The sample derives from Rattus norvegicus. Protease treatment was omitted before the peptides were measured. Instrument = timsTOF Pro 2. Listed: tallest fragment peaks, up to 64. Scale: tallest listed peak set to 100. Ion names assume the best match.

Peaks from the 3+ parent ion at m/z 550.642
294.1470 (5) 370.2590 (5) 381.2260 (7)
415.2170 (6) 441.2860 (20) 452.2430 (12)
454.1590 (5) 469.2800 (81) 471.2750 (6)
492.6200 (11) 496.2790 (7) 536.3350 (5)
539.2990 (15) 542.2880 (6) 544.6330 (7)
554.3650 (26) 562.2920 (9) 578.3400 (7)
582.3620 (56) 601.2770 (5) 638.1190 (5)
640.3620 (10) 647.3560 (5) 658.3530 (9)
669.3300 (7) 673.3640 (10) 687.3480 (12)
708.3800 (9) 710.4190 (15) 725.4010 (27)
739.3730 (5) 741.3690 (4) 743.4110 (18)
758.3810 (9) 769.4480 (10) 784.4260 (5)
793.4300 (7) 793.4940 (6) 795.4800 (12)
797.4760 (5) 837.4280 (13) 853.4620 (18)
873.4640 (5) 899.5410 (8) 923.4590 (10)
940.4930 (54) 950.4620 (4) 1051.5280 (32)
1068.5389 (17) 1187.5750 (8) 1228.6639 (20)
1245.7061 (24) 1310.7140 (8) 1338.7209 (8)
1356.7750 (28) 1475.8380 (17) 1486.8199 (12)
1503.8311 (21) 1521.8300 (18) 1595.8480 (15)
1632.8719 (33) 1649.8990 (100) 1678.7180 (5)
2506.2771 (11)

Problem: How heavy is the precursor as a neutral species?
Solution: That works out to 1648.904 Da: (m/z − 1.00728) × 3.

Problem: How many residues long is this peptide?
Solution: 14 amino acid residues.

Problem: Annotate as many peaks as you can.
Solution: y2 +FQ (294.1470), y4 +RK (578.3400), y5 +F (725.4010), y6 +Q (853.4620), y7 +S (940.4930), y8 +Q (1068.5389), b5 (469.2800), b6 +I (582.3620), b7 +Q (710.4190), b8 +S (797.4760), b11 +QFR (1228.6639), b12 +K (1356.7750), b13 +F (1503.8311), y5-17 (708.3800), y7-17 (923.4590), y8-17 (1051.5280), y13-18 (1475.8380), b4-17 (381.2260), b5-17 (452.2430), b12-18 (1338.7209), b13-17 (1486.8199), b13-18^2+ (743.4110), a5 (441.2860), a6 (554.3650), a8 (769.4480), prec-18^3+ (544.6330), prec (1649.8990)

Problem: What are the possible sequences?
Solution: RAAVAIQSQFRKFQ - high, 99%

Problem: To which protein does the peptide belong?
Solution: Calmodulin regulator protein PCP4 (Pcp4, P63055), residues 41 to 54.